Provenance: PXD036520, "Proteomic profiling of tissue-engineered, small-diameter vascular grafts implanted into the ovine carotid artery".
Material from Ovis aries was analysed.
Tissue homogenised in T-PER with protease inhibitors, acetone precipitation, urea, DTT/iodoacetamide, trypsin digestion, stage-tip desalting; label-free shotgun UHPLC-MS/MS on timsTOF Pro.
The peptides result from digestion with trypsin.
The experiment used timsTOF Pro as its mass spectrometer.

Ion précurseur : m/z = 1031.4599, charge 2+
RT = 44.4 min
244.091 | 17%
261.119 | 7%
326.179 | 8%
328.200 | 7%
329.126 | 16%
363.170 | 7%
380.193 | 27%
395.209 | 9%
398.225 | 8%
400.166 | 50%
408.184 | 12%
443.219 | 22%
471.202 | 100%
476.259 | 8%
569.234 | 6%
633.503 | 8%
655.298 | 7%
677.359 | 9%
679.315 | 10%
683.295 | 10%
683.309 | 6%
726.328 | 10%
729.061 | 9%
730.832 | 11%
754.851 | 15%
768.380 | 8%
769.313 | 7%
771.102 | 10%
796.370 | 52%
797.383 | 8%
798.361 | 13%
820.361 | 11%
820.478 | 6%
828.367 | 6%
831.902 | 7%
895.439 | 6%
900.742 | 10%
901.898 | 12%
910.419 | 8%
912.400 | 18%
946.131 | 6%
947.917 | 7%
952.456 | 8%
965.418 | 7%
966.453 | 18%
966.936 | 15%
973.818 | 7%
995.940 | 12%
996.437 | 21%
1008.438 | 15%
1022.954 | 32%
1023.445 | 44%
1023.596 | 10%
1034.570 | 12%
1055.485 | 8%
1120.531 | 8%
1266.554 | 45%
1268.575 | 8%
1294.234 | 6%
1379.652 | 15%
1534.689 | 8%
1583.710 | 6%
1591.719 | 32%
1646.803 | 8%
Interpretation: APAC[+57.0215]APDLPDFSHAGFFQN
Probability correct: 98%
Elemental formula: C93H128N24O28S | Monoisotopic mass: 2060.9051 Da | Error: +0.1 ppm | Intensity explained: 49% | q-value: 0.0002 | From protein: Amine oxidase (JEQ12_002717, A0A836A0U1) | Location: 745-763 | Organism: Ovis aries | Residues the ladder does not order: P2-C4, P6-D7, P9-D10, F11-S12, A14-F16
Peak identities:
- y2-NH3, 244.091
- y2, 261.119
- internal PAC[+57.0215], 329.126
- b4, 400.166
- y3, 408.184
- b5, 471.202
- b7, 683.295
- y6, 683.309
- b8, 796.370
- y7, 820.361
- b18^2+, 965.418
- y18^2+, 995.940
- y18^2+ 13C, 996.437
- b10, 1008.438
- p-NH3^2+, 1022.954
- y11, 1266.554
- y12, 1379.652
- y14, 1591.719